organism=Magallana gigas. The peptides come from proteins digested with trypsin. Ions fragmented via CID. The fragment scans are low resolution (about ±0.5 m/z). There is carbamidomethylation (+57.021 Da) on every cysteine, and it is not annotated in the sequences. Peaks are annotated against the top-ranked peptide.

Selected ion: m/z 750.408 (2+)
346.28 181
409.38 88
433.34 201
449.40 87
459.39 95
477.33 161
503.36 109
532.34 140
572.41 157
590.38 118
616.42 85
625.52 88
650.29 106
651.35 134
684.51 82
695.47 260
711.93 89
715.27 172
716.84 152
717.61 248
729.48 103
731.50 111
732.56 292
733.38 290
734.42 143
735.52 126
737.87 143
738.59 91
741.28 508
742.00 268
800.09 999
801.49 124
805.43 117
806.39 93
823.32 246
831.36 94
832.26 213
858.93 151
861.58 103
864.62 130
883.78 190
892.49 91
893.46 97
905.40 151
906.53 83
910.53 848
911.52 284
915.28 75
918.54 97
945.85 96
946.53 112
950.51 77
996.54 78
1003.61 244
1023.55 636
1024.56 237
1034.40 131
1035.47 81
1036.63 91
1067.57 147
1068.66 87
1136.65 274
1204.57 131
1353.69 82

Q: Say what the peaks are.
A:
mz,ion
346.28,b3-H2O
433.34,y4
449.40,a4
459.39,b4-H2O
477.33,b4
532.34,y5
572.41,b5-H2O
590.38,b5
625.52,y11^2
695.47,y6
741.28,parent-H2O^2
805.43,b7
823.32,y7
892.49,y8-H2O
893.46,y8-NH3
910.53,y8
911.52,y8 isotope
950.51,b8-H2O
1023.55,y9
1024.56,y9 isotope
1067.57,b9
1068.66,b9 isotope
1136.65,y10
1353.69,b12

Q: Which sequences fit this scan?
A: YSIILSQYVNTAK, probability 99%